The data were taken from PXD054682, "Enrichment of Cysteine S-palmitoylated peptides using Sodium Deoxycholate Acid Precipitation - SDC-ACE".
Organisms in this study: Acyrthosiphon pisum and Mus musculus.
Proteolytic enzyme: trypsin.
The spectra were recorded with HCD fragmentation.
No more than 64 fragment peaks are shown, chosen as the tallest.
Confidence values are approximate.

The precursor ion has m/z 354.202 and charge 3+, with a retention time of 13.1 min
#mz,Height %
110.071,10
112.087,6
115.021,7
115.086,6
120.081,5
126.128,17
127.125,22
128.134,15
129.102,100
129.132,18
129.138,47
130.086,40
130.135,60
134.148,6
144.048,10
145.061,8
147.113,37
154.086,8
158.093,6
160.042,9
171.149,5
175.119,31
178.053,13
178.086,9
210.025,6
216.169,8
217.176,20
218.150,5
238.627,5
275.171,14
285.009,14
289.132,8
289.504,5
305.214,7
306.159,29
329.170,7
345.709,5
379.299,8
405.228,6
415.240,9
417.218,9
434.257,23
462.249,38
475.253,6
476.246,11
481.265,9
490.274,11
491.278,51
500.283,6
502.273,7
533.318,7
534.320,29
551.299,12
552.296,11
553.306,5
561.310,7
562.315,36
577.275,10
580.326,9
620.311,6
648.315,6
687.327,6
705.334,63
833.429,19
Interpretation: VKKGADGVMR
Probability: 99%
Calculated monoisotopic mass: 1059.5859 Da
Bond coverage: 9 of 9
From protein: Clathrin coat assembly protein AP180 (Snap91, Q61548)
Protein positions: 148-157
Taxon: Mus musculus
Order taken from the database: none
Matched peaks:
ion	m/z
imm. R-NH3	112.087
y1-NH3	158.093
y1	175.119
y2-NH3	289.132
y2	306.159
y3	405.228
y8^2	417.218
y4	462.249
y9^2	481.265
y5	577.275
y6	648.315
y7-H2O	687.327
y7	705.334
y8	833.429